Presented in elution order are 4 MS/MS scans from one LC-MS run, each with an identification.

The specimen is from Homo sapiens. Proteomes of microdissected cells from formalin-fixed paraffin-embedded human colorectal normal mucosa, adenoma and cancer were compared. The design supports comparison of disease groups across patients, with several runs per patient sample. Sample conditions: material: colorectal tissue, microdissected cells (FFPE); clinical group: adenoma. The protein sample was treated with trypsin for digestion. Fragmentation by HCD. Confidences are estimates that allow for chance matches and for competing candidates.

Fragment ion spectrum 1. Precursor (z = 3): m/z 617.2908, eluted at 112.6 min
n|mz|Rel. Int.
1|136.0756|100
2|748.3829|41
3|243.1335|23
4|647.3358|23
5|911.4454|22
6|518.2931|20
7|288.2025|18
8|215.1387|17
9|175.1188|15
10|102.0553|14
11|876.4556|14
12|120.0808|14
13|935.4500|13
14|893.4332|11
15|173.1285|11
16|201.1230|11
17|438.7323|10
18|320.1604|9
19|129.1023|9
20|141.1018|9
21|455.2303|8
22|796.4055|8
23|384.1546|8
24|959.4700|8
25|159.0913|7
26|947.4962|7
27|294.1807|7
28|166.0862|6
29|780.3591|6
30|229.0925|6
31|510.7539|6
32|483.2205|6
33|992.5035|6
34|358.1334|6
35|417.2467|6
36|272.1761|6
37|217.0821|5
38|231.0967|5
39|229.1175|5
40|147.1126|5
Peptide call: VGYYVNNEYTETELR
Estimated confidence: 0.99
Share of listed intensity explained: 69%; From protein: Histone chaperone ASF1A (ASF1A, Q9Y294); Protein's organism: Homo sapiens; Measured neutral mass: 1848.851 Da; Stretches of unproven order: V1-Y3, V5-E8
Peak annotations: 136.08 immonium Y | 748.38 y6 | 243.13 EL internal | 647.34 y5 | 911.45 y7 | 518.29 y4 | 288.20 y2 | 215.14 EL-CO internal | 175.12 y1 | 102.06 immonium E | 893.43 y7-H2O | 320.16 b3 | 129.10 a2 | 455.23 a4 | 384.15 GYY internal | 229.09 NN internal | 483.22 b4 | 358.13 NNE internal | 417.25 y3 | 231.10 TE internal

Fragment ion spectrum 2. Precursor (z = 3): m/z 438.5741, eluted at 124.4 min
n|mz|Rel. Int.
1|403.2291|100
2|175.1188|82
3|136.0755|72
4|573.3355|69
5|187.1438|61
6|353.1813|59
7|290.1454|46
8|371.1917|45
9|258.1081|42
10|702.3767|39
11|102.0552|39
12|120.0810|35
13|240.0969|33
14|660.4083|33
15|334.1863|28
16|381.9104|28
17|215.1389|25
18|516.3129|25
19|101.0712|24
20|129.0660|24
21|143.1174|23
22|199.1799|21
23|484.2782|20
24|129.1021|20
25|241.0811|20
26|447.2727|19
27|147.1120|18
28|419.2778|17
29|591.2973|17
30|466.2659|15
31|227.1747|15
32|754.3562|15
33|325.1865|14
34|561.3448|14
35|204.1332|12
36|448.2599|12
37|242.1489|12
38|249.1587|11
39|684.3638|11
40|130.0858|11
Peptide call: EQLIQEGLLDR
Estimated confidence: 0.99
Share of listed intensity explained: 59%; From protein: Protein deacetylase HDAC6 (HDAC6, Q9UBN7); Protein's organism: Homo sapiens; Measured neutral mass: 1312.700 Da; Stretches of unproven order: E1-Q2
Peak annotations: 403.23 y3 | 175.12 y1 | 573.34 y5 | 353.18 b3-H2O | 290.15 y2 | 371.19 b3 | 258.11 b2 | 702.38 y6 | 102.06 a1 | 240.10 b2-H2O | 516.31 y4 | 101.07 immonium Q | 199.18 LI-CO internal | 484.28 b4 | 241.08 b2-NH3 | 466.27 b4-H2O | 227.17 LI internal | 242.15 QL internal | 684.36 y6-H2O

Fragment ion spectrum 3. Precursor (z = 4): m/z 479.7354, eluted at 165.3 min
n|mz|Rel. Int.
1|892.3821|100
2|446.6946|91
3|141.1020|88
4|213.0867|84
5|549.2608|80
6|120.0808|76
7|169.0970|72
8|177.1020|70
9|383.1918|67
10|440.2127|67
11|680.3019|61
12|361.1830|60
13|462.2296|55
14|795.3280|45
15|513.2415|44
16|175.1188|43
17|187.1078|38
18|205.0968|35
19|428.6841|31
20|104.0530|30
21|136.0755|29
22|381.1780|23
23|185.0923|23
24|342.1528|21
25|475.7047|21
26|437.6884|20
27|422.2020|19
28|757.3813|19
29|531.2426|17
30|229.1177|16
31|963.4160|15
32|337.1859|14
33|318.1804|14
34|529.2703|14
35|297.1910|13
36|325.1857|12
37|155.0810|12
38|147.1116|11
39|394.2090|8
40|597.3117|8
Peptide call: GFIGPGIDVPAPDMSTGER
Estimated confidence: 0.99
Share of listed intensity explained: 78%; From protein: Glutamate dehydrogenase 1, mitochondrial (GLUD1, P00367); Protein's organism: Homo sapiens; Measured neutral mass: 1914.912 Da; Stretches of unproven order: G1-F2, G4-G6, I7-D8, V9-P10, G17-E18
Peak annotations: 892.38 y8 | 446.69 y8²⁺ | 141.10 PA-CO internal | 213.09 PD internal | 549.26 y5 | 120.08 immonium F | 169.10 PA internal | 177.10 a2 | 383.19 PGID internal | 680.30 y6 | 361.18 y3 | 462.23 y4 | 795.33 y7 | 175.12 y1 | 205.10 b2 | 104.05 immonium M | 381.18 PAPD internal | 185.09 PD-CO internal | 437.69 y8-H2O²⁺ | 757.38 b8 | 229.12 ID internal | 963.42 y9 | 318.18 b3 | 529.27 b6 | 325.19 IGPG internal | 155.08 GP internal

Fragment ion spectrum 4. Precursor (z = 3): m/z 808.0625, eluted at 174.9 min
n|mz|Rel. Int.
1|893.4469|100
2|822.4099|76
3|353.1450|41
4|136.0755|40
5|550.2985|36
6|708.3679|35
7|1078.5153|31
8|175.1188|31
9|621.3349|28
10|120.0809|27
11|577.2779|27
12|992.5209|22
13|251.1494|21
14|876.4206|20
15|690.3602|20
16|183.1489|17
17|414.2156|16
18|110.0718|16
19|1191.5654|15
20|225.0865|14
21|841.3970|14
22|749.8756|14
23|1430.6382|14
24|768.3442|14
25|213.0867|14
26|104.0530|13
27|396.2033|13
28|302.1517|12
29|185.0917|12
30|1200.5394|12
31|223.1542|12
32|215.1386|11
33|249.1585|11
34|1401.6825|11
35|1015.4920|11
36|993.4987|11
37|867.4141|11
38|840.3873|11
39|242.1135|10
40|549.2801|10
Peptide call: (+43.01)-STYYITGESKEQVANSAFVER
Estimated confidence: 0.90
Share of listed intensity explained: 50%; From protein: Putative heat shock protein HSP 90-beta-3 (HSP90AB3P, Q58FF7); Protein's organism: Homo sapiens; Measured neutral mass: 2421.166 Da; Stretches of unproven order: S1-Q12, F18-E20
Peak annotations: 893.45 y8 | 822.41 y7 | 136.08 immonium Y | 550.30 y4 | 708.37 y6 | 175.12 y1 | 621.33 y5 | 120.08 immonium F | 992.52 y9 | 690.36 y6-H2O | 1430.64 b12 | 215.14 IT internal